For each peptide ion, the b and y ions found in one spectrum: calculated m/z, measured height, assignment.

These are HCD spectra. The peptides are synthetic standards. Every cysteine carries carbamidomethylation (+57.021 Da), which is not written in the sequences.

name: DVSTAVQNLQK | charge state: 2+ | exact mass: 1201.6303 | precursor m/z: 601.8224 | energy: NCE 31
m/z | Intensity | ion
147.113 | 45 | y1
215.103 | 92 | b2
275.171 | 11 | y2
302.135 | 20 | b3
365.216 | 4 | y6++
388.255 | 13 | y3
400.735 | 6 | y7++
451.259 | 5 | y8++
474.219 | 14 | b5
494.775 | 6 | y9++
502.298 | 33 | y4
573.288 | 8 | b6
630.357 | 57 | y5
729.425 | 82 | y6
800.462 | 80 | y7
901.510 | 40 | y8
928.473 | 7 | b9
988.542 | 100 | y9
1056.532 | 5 | b10
$$$$

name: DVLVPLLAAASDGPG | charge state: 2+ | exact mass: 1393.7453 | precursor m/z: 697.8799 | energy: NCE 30
m/z | Intensity | ion
173.092 | 48 | y2
215.103 | 55 | b2
230.114 | 21 | y3
328.187 | 100 | b3
345.140 | 7 | y4
427.255 | 15 | b4
432.173 | 6 | y5
503.210 | 9 | y6
524.308 | 2 | b5
574.247 | 15 | y7
645.284 | 6 | y8
750.476 | 3 | b7
758.368 | 3 | y9
821.513 | 4 | b8
968.505 | 28 | y11
$$$$

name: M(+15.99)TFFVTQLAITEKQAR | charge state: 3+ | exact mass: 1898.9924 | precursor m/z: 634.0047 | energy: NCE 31
m/z | Intensity | ion
175.119 | 76 | y1
249.090 | 58 | b2
374.215 | 19 | y3
396.159 | 23 | b3
423.246 | 26 | y7++
502.310 | 30 | y4
629.859 | 66 | y11++
631.352 | 45 | y5
679.394 | 47 | y12++
732.400 | 100 | y6
752.928 | 50 | y13++
845.484 | 89 | y7
876.986 | 13 | y15++
916.521 | 61 | y8
1029.605 | 54 | y9
$$$$

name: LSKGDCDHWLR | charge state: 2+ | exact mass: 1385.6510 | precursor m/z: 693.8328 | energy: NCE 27
m/z | Intensity | ion
175.119 | 30 | y1
288.203 | 8 | y2
329.218 | 7 | b3
474.282 | 9 | y3
529.727 | 7 | y8++
593.775 | 100 | y9++
611.341 | 35 | y4
637.291 | 77 | y10++
776.324 | 23 | b7
886.399 | 20 | y6
913.383 | 7 | b8
1001.426 | 10 | y7
1058.447 | 84 | y8
1186.542 | 7 | y9
1212.547 | 12 | b10
$$$$

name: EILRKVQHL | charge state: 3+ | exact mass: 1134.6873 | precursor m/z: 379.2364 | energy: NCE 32
m/z | Intensity | ion
132.102 | 60 | y1
243.134 | 3 | b2
269.161 | 88 | y2
390.746 | 93 | y6++
397.219 | 11 | y3
447.288 | 100 | y7++
496.288 | 12 | y4
502.804 | 21 | b8++
503.830 | 16 | y8++
624.383 | 13 | y5
739.482 | 7 | b6
780.484 | 4 | y6
$$$$

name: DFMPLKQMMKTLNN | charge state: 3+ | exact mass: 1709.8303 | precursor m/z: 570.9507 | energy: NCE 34
m/z | Intensity | ion
133.061 | 40 | y1
247.104 | 7 | y2
263.103 | 100 | b2
360.188 | 2 | y3
394.143 | 4 | b3
461.235 | 3 | y4
554.286 | 18 | y9++
589.330 | 9 | y5
610.828 | 4 | y10++
659.354 | 46 | y11++
720.371 | 11 | y6
724.875 | 15 | y12++
851.411 | 7 | y7
860.433 | 7 | b7
979.470 | 5 | y8
$$$$

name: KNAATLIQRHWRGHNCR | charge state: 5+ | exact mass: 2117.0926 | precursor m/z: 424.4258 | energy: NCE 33
m/z | Intensity | ion
175.119 | 84 | y1
243.145 | 5 | b2
314.182 | 19 | b3
335.150 | 3 | y2
385.219 | 11 | b4
400.191 | 4 | y6++
426.876 | 4 | y9+++
449.193 | 5 | y3
469.562 | 44 | y10+++
486.267 | 8 | b5
493.230 | 8 | y7++
507.257 | 100 | y11+++
544.952 | 58 | y12+++
561.760 | 8 | y8++
578.634 | 46 | y13+++
602.313 | 17 | y14+++
625.992 | 7 | y15+++
643.273 | 7 | y5
$$$$